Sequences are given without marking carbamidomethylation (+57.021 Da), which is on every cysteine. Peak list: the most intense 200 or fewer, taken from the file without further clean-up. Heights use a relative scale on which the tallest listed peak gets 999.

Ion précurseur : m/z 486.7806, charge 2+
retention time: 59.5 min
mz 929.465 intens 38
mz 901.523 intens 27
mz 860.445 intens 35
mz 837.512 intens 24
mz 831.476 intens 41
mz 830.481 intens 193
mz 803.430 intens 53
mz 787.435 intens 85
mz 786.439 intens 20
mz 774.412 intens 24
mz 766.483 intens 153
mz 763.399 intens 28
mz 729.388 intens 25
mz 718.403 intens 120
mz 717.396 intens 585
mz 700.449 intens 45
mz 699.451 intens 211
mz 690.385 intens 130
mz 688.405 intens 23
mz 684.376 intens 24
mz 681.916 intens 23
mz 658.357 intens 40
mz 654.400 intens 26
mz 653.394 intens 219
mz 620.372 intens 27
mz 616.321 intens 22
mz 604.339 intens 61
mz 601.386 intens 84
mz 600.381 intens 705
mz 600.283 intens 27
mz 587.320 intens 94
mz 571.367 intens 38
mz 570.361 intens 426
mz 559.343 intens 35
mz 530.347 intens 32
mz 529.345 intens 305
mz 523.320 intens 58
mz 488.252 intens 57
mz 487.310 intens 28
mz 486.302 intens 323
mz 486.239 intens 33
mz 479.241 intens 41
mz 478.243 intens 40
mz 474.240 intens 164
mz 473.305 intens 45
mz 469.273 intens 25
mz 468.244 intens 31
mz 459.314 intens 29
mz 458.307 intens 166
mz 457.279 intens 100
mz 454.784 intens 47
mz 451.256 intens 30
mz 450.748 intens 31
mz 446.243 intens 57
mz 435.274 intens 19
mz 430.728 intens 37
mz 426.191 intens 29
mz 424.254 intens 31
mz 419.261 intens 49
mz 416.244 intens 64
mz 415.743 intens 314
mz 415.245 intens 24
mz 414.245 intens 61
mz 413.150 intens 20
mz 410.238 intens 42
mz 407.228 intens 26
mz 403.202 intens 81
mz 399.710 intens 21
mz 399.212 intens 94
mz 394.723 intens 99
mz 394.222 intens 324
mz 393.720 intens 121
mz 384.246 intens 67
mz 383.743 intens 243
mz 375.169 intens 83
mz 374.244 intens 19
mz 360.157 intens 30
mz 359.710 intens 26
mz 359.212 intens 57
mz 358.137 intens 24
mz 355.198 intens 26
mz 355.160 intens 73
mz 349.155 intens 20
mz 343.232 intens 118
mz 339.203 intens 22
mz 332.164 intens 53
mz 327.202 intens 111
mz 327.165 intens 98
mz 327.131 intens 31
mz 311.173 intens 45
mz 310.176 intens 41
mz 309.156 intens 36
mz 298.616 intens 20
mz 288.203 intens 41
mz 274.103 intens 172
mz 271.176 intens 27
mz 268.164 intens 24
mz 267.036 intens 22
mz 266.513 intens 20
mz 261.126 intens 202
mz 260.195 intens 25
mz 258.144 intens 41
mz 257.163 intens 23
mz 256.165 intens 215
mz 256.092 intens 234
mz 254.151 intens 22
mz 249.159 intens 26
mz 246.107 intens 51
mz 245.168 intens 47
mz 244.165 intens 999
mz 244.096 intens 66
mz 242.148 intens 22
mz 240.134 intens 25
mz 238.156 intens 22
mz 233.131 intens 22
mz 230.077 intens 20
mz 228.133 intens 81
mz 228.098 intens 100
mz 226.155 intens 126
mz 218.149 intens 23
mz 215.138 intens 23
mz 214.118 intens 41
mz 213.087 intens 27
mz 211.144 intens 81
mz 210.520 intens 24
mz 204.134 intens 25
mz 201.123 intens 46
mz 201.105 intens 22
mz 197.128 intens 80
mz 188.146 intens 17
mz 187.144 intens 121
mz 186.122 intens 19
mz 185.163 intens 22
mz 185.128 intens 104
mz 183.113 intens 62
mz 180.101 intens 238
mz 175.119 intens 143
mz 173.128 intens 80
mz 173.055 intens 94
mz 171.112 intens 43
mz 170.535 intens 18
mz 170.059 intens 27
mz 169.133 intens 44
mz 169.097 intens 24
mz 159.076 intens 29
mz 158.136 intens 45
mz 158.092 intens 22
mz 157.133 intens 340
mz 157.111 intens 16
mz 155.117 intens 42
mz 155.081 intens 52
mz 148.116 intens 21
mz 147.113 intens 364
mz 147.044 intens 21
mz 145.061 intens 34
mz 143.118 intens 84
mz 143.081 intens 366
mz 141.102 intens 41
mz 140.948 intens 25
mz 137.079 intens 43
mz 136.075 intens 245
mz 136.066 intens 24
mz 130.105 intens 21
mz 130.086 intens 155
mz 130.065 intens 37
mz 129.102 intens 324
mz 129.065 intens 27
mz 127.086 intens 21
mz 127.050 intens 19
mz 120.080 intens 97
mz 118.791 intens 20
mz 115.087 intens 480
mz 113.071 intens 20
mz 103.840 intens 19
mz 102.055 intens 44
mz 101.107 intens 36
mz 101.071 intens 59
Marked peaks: 147.113 y1; 244.165 y2; 343.232 y3; 457.279 y4; 570.361 y5; 717.396 y6; 830.481 y7; 415.743 y7^2; 901.523 y8; 451.256 y8^2; 143.081 b2; 256.165 b3; 403.202 b4; 729.388 b7; 129.102 y1-H2O; 130.086 y1-NH3; 226.155 y2-H2O; 653.394 y6-CH4SO; 766.483 y7-CH4SO; 383.743 y7-CH4SO^2; 407.228 y7-NH3^2; 837.512 y8-CH4SO; 419.261 y8-CH4SO^2; 238.156 b3-H2O; 339.203 b4-CH4SO; 115.087 a2; 454.784 prec-CH4SO^2; 311.173 internal NVP; 327.202 internal LNV; 332.164 internal ALM(+15.99); 375.169 internal M(+15.99)LN; 424.254 internal LNVP; 474.240 internal M(+15.99)LNV; 488.252 internal LM(+15.99)LN; 101.107 immonium K; 130.105 y1-H2O iso1; 148.116 y1 iso1; 245.168 y2 iso1; 384.246 y7-CH4SO^2 iso1; 416.244 y7^2 iso1; 571.367 y5 iso1; 654.400 y6-CH4SO iso1; 718.403 y6 iso1
Assignment: AALM(+15.99)LNVPK
Match confidence: 99%
PTMs: oxidation on M4
Molecular formula: C43H77N11O12S
Precursor error: -0.8 ppm
Explained intensity: 44%
Bond coverage: 8 of 8
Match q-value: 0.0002

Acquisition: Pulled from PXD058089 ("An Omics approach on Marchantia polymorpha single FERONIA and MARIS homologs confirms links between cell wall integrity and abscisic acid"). Source species: Marchantia polymorpha. Experimental condition: run type: fraction series; material: thallus with rhizoids; pooled conditions: Tak-1, Tak-2, Mpfer-1, Mpmri-1; extract: strong cation exchange fractionation; fraction: SCX fraction 5. The digestion used trypsin. The measurements used Q Exactive Plus as the mass spectrometer and HCD for fragmentation.